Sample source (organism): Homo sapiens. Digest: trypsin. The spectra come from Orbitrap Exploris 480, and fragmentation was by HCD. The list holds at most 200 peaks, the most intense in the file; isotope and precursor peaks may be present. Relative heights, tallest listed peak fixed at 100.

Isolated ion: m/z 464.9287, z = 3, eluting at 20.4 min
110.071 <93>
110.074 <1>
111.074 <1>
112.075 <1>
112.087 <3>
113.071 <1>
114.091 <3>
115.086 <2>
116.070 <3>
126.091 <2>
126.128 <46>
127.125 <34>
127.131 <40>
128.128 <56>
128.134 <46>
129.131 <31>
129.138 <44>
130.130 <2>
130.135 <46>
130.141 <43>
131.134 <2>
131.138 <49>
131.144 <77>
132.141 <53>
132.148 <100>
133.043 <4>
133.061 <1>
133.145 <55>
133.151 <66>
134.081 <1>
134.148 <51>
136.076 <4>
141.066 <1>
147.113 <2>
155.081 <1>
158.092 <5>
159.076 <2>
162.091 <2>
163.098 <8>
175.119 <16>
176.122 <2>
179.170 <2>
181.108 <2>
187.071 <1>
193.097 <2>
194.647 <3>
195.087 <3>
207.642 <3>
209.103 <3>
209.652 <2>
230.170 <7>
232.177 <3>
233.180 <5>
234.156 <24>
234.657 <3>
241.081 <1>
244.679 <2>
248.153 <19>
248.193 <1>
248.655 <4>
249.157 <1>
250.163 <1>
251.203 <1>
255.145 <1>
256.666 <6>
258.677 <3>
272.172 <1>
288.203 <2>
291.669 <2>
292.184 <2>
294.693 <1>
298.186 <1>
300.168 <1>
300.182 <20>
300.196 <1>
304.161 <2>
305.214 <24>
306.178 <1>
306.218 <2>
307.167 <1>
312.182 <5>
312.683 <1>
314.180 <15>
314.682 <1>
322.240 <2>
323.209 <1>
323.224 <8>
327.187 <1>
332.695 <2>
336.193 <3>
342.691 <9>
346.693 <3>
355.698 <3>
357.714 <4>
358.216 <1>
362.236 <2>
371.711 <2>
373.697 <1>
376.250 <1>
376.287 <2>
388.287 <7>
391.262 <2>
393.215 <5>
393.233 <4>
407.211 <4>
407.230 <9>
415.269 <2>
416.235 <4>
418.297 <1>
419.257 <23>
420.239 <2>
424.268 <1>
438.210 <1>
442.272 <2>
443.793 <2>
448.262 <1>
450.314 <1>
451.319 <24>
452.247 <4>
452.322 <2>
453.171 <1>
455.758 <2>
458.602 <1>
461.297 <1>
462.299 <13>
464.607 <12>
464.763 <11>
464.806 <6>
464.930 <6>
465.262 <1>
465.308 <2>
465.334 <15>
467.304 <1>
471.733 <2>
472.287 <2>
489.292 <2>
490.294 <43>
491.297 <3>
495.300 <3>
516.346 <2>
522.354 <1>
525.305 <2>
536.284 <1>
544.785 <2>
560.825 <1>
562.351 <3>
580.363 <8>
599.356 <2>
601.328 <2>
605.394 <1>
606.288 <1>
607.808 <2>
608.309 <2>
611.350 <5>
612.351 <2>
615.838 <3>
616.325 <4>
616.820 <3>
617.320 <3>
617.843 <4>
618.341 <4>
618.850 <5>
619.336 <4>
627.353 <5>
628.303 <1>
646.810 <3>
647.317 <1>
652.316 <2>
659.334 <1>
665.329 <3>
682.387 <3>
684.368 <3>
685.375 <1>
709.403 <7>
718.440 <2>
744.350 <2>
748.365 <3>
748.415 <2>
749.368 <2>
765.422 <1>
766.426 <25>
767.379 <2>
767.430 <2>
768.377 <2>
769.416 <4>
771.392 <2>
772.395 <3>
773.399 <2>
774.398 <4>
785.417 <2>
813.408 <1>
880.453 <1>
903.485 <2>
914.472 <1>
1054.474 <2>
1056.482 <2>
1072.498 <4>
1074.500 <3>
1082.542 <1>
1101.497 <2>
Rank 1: (+304.21)-NAHGEEK(+304.21)
Conf.: secure
Molecular formula: C47[13C]14H99N13[15N]4O19
Calculated monoisotopic mass: 1391.7654 Da
Precursor error: -0.8 ppm
Cleavages seen: 6 of 6
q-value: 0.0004
Protein's organism: Homo sapiens
Residues whose order the peaks leave open: none
Fragment assignments: H immonium = 110.071 | H immonium isotope = 111.074 | reporter ion = 126.128 | reporter ion = 127.125 | reporter ion = 127.131 | reporter ion = 128.128 | reporter ion = 128.134 | reporter ion = 129.131 | reporter ion = 129.138 | reporter ion = 130.130 | reporter ion = 130.135 | reporter ion = 130.141 | reporter ion = 131.134 | reporter ion = 131.138 | reporter ion = 131.144 | reporter ion = 132.141 | reporter ion = 132.148 | reporter ion = 133.145 | reporter ion = 133.151 | reporter ion = 134.148 | internal GE-CO = 159.076 | internal AH-CO = 181.108 | internal GE = 187.071 | internal HG = 195.087 | internal AH = 209.103 | tag ion = 305.214 | tag ion isotope = 306.218 | b3 2+ = 314.180 | b3 2+ isotope = 314.682 | b4 2+ = 342.691 | y3-NH3 2+ = 346.693 | a1 = 391.262 | b5 2+ = 407.211 | b1 = 419.257 | y1 = 451.319 | y5 2+ = 452.247 | y1 isotope = 452.322 | internal HGEE = 453.171 | a2 = 462.299 | p 3+ = 464.930 | p 3+ isotope = 465.262 | b6 2+ = 471.733 | b2-H2O = 472.287 | b2 = 490.294 | b2 isotope = 491.297 | y2-H2O = 562.351 | y2 = 580.363 | a3 = 599.356 | b3 = 627.353 | b4 = 684.368 | b4 isotope = 685.375 | y3 = 709.403 | y4-H2O = 748.415 | y4 = 766.426 | y4 isotope = 767.430 | y5 = 903.485